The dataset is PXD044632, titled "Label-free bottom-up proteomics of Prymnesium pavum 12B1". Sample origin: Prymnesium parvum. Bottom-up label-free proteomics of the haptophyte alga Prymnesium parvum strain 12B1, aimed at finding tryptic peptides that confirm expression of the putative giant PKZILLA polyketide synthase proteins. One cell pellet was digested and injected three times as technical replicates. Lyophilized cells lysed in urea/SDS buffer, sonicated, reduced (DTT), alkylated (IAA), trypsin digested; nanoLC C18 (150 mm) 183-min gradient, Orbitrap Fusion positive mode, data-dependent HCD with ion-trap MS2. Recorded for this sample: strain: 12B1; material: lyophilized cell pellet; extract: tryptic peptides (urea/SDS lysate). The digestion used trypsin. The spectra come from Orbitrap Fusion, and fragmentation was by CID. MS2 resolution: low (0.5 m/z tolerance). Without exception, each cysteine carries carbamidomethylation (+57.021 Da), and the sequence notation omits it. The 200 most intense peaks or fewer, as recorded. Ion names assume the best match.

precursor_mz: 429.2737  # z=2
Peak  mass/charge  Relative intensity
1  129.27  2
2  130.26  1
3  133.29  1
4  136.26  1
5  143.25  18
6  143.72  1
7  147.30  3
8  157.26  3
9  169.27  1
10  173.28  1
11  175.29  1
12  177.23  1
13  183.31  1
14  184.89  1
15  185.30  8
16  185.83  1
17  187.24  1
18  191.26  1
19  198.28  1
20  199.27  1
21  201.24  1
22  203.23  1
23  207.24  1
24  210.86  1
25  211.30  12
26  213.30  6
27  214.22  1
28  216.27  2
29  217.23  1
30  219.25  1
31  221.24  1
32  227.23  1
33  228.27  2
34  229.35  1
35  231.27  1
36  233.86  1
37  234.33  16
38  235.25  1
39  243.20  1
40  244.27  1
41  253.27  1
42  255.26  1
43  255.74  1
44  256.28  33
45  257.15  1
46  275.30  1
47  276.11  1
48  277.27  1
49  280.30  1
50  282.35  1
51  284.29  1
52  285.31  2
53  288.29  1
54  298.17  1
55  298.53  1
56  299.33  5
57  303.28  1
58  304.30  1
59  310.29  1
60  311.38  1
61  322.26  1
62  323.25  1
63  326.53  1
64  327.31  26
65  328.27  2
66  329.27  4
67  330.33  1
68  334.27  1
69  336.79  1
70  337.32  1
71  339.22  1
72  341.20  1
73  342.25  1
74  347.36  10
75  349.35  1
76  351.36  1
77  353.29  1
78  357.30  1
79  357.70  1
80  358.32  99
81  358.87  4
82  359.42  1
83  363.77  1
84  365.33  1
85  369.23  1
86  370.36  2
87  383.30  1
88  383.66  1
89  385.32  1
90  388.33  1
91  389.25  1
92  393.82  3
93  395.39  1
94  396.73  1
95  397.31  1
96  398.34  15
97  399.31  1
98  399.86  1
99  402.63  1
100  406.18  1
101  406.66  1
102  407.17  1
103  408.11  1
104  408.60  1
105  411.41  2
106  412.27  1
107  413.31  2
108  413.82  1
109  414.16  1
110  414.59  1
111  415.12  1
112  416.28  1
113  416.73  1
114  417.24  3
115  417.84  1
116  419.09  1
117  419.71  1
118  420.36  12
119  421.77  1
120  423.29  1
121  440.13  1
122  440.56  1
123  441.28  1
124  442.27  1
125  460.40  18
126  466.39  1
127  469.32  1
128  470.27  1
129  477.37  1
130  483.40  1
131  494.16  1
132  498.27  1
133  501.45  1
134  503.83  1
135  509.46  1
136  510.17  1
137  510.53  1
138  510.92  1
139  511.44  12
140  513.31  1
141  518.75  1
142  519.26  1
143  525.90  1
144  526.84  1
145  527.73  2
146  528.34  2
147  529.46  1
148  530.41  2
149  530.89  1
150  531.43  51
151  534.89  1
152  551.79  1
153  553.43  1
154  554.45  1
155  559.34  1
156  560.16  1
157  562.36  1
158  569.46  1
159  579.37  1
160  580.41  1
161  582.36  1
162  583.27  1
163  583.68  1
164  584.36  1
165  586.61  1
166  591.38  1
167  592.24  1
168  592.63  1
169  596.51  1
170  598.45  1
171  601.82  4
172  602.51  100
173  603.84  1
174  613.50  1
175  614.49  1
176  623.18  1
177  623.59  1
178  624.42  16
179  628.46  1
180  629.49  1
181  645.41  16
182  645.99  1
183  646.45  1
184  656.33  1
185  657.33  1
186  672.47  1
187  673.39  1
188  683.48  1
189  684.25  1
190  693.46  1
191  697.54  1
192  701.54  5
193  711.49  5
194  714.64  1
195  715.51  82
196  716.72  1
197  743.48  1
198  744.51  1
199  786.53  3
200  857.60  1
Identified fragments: 143.25: b(2), 147.30: y(1), 234.33: y(2), 256.28: b(3), 299.33: a(4), 327.31: b(4), 329.27: y(3)-H2O, 347.36: y(3), 358.32: y(7) 2+, 370.36: a(5), 393.82: y(8) 2+, 398.34: b(5), 399.31: b(5) 13C, 420.36: parent-H2O 2+, 460.40: y(4), 511.44: b(6), 531.43: y(5), 602.51: y(6), 624.42: b(7), 711.49: b(8), 715.51: y(7), 786.53: y(8)
Suggested sequence: AAIAAILSK
Posterior probability: 99%
Also possible: none
Modified residues: none; Calculated monoisotopic mass: 856.5382 Da; Intensity explained: 78%; Cleavages seen: 8 of 8; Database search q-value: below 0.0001; Protein: Adenylate kinase active site lid domain-containing protein (AB1Y20_012175, A0AB34IQF8); Residues: 221-229; Protein's organism: Prymnesium parvum